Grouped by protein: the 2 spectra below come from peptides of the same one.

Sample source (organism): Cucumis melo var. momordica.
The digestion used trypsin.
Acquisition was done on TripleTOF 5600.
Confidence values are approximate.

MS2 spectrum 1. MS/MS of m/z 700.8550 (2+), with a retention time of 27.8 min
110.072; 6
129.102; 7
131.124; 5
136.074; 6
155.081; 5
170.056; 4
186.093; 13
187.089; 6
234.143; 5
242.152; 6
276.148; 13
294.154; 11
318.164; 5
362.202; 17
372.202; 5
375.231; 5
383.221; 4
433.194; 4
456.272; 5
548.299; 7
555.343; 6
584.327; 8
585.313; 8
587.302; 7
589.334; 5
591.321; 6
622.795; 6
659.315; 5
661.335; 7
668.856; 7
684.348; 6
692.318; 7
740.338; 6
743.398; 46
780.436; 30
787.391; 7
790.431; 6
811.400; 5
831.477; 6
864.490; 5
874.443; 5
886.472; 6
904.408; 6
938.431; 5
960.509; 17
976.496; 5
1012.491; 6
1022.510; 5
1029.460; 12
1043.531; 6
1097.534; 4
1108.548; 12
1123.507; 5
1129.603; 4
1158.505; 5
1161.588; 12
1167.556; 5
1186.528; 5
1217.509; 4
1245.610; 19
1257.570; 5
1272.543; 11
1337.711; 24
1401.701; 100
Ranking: {"GVHM[Oxidation]EGLLWGASK": "99%"}
Fragment assignments: 960.51 [y9], 362.20 [y4], 276.15 [b3-H2O], 294.15 [b3], 129.10 [a2], 831.48 [y8], 740.34 [b7], 110.07 [imm(H)], 1167.56 [b11], 234.14 [y2]

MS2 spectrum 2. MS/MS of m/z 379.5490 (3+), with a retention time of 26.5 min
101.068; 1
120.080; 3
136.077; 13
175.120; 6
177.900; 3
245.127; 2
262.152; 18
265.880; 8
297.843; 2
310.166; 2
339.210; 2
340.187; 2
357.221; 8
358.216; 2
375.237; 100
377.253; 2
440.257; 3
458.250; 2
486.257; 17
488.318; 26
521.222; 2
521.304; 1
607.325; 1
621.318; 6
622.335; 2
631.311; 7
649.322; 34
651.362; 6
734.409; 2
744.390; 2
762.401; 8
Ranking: {"KLDEYLLSR": "99%"}
Fragment assignments: 375.24 [y3], 649.32 [b5], 488.32 [y4], 262.15 [y2], 486.26 [b4], 136.08 [imm(Y)], 357.22 [y3-H2O], 762.40 [b6], 631.31 [b5-H2O], 175.12 [y1], 245.13 [y2-NH3], 340.19 [b3-NH3], 734.41 [a6], 744.39 [b6-H2O]

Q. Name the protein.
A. Elongation factor 1-delta-like isoform X1 (E5676_scaffold248G004630, A0A5A7UL72).

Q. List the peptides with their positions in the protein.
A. KLDEYLLSR (16-24), GVHMEGLLWGASK (162-174).

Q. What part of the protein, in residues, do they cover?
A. 22/226 residues (10%).